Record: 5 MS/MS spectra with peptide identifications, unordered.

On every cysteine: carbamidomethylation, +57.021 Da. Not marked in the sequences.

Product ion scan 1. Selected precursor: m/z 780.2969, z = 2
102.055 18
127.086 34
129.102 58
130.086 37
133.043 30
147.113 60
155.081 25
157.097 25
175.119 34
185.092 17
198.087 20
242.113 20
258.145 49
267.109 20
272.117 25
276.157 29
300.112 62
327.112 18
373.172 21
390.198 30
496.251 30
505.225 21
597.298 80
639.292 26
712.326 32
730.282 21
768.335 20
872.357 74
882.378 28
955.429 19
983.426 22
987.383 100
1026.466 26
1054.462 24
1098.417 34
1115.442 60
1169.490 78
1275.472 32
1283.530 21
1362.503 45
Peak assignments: Imm-C(cam) = 133.043 | PS-CO internal = 157.097 | y1 = 175.119 | PS internal = 185.092 | b2 = 198.087 | b3-H2O = 267.109 | y4 = 496.251 | y5 = 597.298 | y6 = 712.326 | y12 2+ = 730.282 | y7 = 872.357 | y8 = 987.383 | y9-NH3 = 1098.417 | y9 = 1115.442 | y10 = 1275.472 | y11 = 1362.503
Match: [Carbamyl]-GPSCQDCDTGYTR (99%)
Calculated mass: 1558.5777 Da | Precursor error: +1.0 ppm | Matched intensity: 46% | Cleavages seen: 10 of 12 | Stretches of unproven order: G10-T12

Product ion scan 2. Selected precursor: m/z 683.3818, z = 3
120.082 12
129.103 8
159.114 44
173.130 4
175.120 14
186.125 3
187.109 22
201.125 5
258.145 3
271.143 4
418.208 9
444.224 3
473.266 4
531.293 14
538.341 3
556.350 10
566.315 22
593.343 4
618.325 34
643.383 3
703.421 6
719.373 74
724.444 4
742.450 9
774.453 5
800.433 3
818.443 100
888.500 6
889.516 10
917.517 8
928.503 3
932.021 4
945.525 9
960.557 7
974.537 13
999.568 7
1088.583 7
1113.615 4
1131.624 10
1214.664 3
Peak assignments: Imm-F = 120.082 | a2 = 159.114 | LS-CO internal = 173.130 | y1 = 175.120 | GK internal = 186.125 | b2 = 187.109 | LS internal = 201.125 | b3 = 258.145 | NGV internal = 271.143 | y3 = 418.208 | y4 = 531.293 | b6-H2O = 538.341 | b6 = 556.350 | b12 2+ = 566.315 | y5 = 618.325 | b7 = 643.383 | y6 = 719.373 | b8-H2O = 724.444 | b8 = 742.450 | y7-H2O = 800.433 | y7 = 818.443 | b9 = 889.516 | y8 = 917.517 | b19-H2O 2+ = 928.503 | b10 = 960.557 | y9 = 974.537 | y10 = 1088.583 | b12-H2O = 1113.615 | b12 = 1131.624
Match: SVAGKLSVFANGVVTSIQDR (99%)
Calculated mass: 2047.1062 Da | Precursor error: +8.5 ppm | Matched intensity: 89% | Cleavages seen: 15 of 19 | Stretches of unproven order: S1-V2, G4-L6, Q18-D19

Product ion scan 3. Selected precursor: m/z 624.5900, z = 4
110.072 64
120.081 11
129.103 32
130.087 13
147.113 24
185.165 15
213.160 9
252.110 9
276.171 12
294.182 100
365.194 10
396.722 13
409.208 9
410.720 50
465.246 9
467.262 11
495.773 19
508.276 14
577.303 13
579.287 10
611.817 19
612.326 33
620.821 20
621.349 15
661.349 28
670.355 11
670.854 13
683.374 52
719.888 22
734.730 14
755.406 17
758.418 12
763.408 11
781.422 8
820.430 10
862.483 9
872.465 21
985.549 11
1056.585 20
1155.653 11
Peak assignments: Imm-H = 110.072 | Imm-F = 120.081 | y1-H2O = 129.103 | y1-NH3 = 130.087 | y1 = 147.113 | LV-CO internal = 185.165 | LV internal = 213.160 | NH internal = 252.110 | y2-H2O = 276.171 | y2 = 294.182 | INH internal = 365.194 | y3 = 409.208 | HIVD internal = 465.246 | y4 = 508.276 | b13 2+ = 670.854 | b21 3+ = 734.730 | y6 = 758.418 | y14 2+ = 781.422 | y7 = 872.465 | y8 = 985.549 | y9 = 1056.585 | y10 = 1155.653
Match: [Acetyl]-GLVETAAHLGYSVVAINHIVDFK (99%)
Calculated mass: 2494.3220 Da | Precursor error: +3.6 ppm | Matched intensity: 55% | Cleavages seen: 10 of 22 | Stretches of unproven order: G1-L9, G10-V13, H18-I19

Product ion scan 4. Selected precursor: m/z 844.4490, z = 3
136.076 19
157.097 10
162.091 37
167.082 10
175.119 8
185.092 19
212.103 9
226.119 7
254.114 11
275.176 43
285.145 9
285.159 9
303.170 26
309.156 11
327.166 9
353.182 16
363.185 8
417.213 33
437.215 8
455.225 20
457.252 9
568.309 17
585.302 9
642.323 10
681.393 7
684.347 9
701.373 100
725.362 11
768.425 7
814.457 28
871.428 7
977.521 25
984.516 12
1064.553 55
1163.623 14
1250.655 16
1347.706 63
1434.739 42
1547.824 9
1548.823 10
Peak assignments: Imm-Y = 136.076 | SP-CO internal = 157.097 | a1 = 162.091 | SP-H2O internal = 167.082 | y1 = 175.119 | SP internal = 185.092 | NP internal = 212.103 | PAG internal = 226.119 | a2 = 275.176 | b2-H2O = 285.159 | b2 = 303.170 | PAGT internal = 327.166 | b3 = 417.213 | PAGTQ internal = 455.225 | y5 = 457.252 | PAGTQL internal = 568.309 | b5 = 585.302 | b6 = 642.323 | y7-NH3 = 684.347 | y7 = 701.373 | b7-H2O = 725.362 | y8 = 814.457 | b8 = 871.428 | y9 = 977.521 | b9 = 984.516 | y10 = 1064.553 | y11 = 1163.623 | y12 = 1250.655 | y13 = 1347.706 | y14 = 1434.739 | y15 = 1547.824 | y15 iso1 = 1548.823
Match: [Acetyl]-FLNPAGTQLISPSVSYLPFGAGPR (99%)
Calculated mass: 2530.3220 Da | Precursor error: +1.2 ppm | Matched intensity: 90% | Cleavages seen: 16 of 23 | Stretches of unproven order: F1-L2, P4-A5, T7-Q8, P18-F19, G20-P23

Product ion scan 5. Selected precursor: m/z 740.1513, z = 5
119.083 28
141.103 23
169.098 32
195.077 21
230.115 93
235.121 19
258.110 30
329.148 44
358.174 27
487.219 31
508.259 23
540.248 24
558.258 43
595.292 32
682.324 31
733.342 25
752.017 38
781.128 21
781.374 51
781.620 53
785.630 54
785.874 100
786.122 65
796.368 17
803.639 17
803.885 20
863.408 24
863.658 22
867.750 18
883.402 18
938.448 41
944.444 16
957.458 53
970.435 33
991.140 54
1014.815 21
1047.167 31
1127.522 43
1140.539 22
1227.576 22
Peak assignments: AP-CO internal = 141.103 | AP internal = 169.098 | b2 = 230.115 | PH internal = 235.121 | QE internal = 258.110 | QEA internal = 329.148 | b3 = 358.174 | b4 = 487.219 | y4 = 508.259 | b5-H2O = 540.248 | b5 = 558.258 | y5 = 595.292 | y6 = 682.324 | y14 2+ = 733.342 | y22 3+ = 752.017 | y7 = 796.368 | y25 3+ = 867.750 | y8 = 883.402 | y27 3+ = 938.448 | y18 2+ = 944.444 | y28 3+ = 957.458 | y9 = 970.435 | y29 3+ = 991.140 | y30 3+ = 1014.815 | y31 3+ = 1047.167 | y22 2+ = 1127.522 | y11 = 1140.539 | y12 = 1227.576
Match: TQQEAPATGPDLPHPGPDGHLDTHSGLSSNSSMTTR (99%)
Calculated mass: 3695.6870 Da | Precursor error: +8.9 ppm | Matched intensity: 65% | Cleavages seen: 20 of 35 | Stretches of unproven order: T1-Q2, P10-D11, L12-H14, P15-D18, G19-D22, T23-H24, G26-L27, M33-R36

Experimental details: Sample species: Homo sapiens. enzyme=trypsin. Peptide fragmentation: HCD.